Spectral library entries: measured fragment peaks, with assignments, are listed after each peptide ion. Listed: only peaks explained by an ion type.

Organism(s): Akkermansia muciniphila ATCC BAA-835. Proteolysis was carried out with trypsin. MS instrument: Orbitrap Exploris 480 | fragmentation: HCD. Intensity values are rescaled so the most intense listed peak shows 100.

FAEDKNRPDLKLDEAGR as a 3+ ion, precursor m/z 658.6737
<peaks>
120.08|63.6 = immonium F
175.12|8.6 = y1
191.12|47.4 = a2
219.11|36.2 = b2
303.18|12.8 = y3
348.16|5.6 = b3
394.72|9.0 = y7²⁺
432.22|26.0 = y4
451.26|33.1 = y8²⁺
463.18|7.0 = b4
537.25|27.7 = b9²⁺
542.96|10.3 = y14³⁺
547.25|28.0 = y5
557.30|7.9 = y10²⁺
585.97|33.5 = y15³⁺
609.65|67.2 = y16³⁺
652.67|22.6 = p-H2O³⁺
653.00|35.2 = p-NH3³⁺
692.37|28.1 = y12²⁺
705.38|6.4 = b12-H2O²⁺
714.38|11.8 = b12²⁺
756.42|45.2 = y13²⁺
771.90|10.3 = b13²⁺
788.43|8.3 = y7
805.42|6.9 = y14-NH3²⁺
813.93|59.5 = y14²⁺
861.42|6.3 = b7
869.45|13.9 = y15-H2O²⁺
878.45|100.0 = y15²⁺
901.51|24.2 = y8
905.46|6.4 = y16-NH3²⁺
913.97|37.5 = y16²⁺
1073.50|25.8 = b9
1113.59|6.9 = y10
</peaks>
Match probability: 99%

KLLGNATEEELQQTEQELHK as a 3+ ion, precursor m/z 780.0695
<peaks>
101.07|31.9 = immonium Q
102.05|30.5 = immonium E
129.10|100.0 = y1-H2O
147.11|18.8 = y1
284.17|25.9 = y2
543.28|19.5 = b10²⁺
562.27|26.6 = y9-NH3²⁺
591.30|37.2 = b11-NH3²⁺
654.36|19.1 = y5
774.40|21.0 = p-NH3³⁺
783.40|32.7 = y6
827.47|27.2 = b8
884.45|70.0 = y7
956.51|38.9 = b9
995.48|35.5 = y8-NH3
1012.51|55.8 = y8
1085.55|96.8 = b10
1123.53|26.9 = y9-NH3
1140.56|31.8 = y9
1198.63|40.2 = b11
</peaks>
Match probability: 99%